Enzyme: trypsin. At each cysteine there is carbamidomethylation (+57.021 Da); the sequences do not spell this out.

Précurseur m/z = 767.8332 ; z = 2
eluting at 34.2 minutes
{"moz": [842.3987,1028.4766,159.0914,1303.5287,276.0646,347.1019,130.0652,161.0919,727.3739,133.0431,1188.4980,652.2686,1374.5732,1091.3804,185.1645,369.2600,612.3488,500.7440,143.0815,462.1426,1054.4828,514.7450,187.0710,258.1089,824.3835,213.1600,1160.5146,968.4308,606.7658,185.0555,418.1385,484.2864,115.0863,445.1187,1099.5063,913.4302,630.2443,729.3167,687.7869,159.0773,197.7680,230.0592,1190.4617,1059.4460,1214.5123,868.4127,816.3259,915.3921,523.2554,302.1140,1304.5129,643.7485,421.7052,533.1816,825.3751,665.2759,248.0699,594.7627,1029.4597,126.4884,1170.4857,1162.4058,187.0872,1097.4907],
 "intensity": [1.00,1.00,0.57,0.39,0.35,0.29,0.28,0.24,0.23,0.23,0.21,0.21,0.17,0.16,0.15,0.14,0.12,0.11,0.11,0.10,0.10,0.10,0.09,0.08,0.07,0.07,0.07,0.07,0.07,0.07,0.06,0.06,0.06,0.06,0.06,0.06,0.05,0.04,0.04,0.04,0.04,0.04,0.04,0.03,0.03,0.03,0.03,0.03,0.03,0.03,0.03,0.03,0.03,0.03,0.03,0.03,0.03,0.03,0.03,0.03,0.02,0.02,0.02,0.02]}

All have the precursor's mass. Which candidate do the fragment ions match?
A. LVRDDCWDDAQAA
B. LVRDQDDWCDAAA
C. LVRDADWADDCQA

Answer: B (LVRDQDDWCDAAA). Looking at matched b and y ions, we get 6 for A, 16 for B and 3 for C.

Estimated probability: 99%
Identified fragments:
ion	m/z
y2	161.0919
b2	213.1600
b3	369.2600
b4	484.2864
b5	612.3488
b6	727.3739
b7	842.3987
b7++	421.7052
b8	1028.4766
b8++	514.7450
b9	1188.4980
b9++	594.7627
b10	1303.5287
b10++	652.2686
b11	1374.5732
b11++	687.7869
y2-H2O	143.0815
y11-H2O	1304.5129
b7-H2O	824.3835
b7-NH3	825.3751
b9-H2O	1170.4857
b10-NH3++	643.7485
a2	185.1645
a9	1160.5146
int. DA-CO	159.0773
int. DA	187.0710
int. CD-CO	248.0699
int. DAA	258.1089
int. CD	276.0646
int. DW	302.1140
int. CDA	347.1019
int. CDAA	418.1385
int. DWC	462.1426
int. WCDA	533.1816
C(cam) immonium	133.0431
W immonium	159.0914